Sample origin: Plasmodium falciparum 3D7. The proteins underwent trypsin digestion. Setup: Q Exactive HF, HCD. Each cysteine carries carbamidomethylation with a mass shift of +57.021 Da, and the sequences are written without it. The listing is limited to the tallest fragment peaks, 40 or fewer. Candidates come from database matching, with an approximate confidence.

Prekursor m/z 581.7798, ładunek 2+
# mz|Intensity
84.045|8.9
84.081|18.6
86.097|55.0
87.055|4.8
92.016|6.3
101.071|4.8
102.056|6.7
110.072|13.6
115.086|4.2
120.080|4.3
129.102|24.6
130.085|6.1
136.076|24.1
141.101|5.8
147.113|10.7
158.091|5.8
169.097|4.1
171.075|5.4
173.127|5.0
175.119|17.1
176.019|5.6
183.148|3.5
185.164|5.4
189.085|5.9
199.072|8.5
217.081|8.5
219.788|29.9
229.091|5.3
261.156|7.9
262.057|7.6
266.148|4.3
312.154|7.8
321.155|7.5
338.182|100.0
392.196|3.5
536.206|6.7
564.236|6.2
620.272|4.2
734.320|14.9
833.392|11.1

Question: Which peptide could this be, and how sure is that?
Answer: ESIVNNNMNK
How sure: near certain

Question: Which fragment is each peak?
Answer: imm E-H2O (84.045), imm K-NH3 (84.081), imm L/I (86.097), imm N (87.055), a1+ (102.056), y1-H2O+ (129.102), y1-NH3+ (130.085), y1+ (147.113), a2+ (189.085), b2-H2O+ (199.072), b2+ (217.081), y2+ (261.156), b3-H2O+ (312.154), y3+ (392.196), y5+ (620.272), y6+ (734.320), y7+ (833.392)

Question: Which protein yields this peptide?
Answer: Nuclear protein localization protein 4, putative (PF3D7_0507700, Q8I426), residues 126 to 135.